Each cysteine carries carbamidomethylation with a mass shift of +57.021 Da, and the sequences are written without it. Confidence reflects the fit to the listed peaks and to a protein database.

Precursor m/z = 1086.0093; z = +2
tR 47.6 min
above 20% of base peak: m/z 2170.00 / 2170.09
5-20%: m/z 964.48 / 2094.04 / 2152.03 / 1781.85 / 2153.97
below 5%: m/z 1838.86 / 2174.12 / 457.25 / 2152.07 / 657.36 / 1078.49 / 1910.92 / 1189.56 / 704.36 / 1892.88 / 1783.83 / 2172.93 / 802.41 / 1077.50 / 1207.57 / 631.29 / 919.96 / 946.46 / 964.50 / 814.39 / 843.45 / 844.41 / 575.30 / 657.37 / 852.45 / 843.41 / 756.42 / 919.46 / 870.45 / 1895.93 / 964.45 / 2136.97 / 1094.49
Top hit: FNAGPGSQYQDYSVSIYFK, probability 0.90
Monoisotopic mass: 2170.0007 Da
Error: +1.5 ppm
Share of listed intensity explained: 12%
Backbone bonds with an ion: 8 of 18
Species: Chryseobacterium nematophagum
Measured neutral mass: 2170.004 Da
Residues the ladder does not order: F1-A3, P5-G6, Q8-Y12, S15-I16, Y17-K19
Fragment matches:
  1781.85 y_15
  1838.86 y_16
  457.25 y_3
  657.36 y_5
  1892.88 y_17-NH3
  1077.50 precursor-NH3 2+
  631.29 b_7
  946.46 y_17-H2O 2+
  814.39 y_13 2+
  843.45 y_7
  756.42 y_6

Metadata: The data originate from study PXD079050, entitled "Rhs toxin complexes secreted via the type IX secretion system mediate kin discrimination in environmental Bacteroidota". Taxonomy: Chryseobacterium nematophagum. Enzyme used for proteolysis: trypsin. Acquisition instrument: timsTOF HT.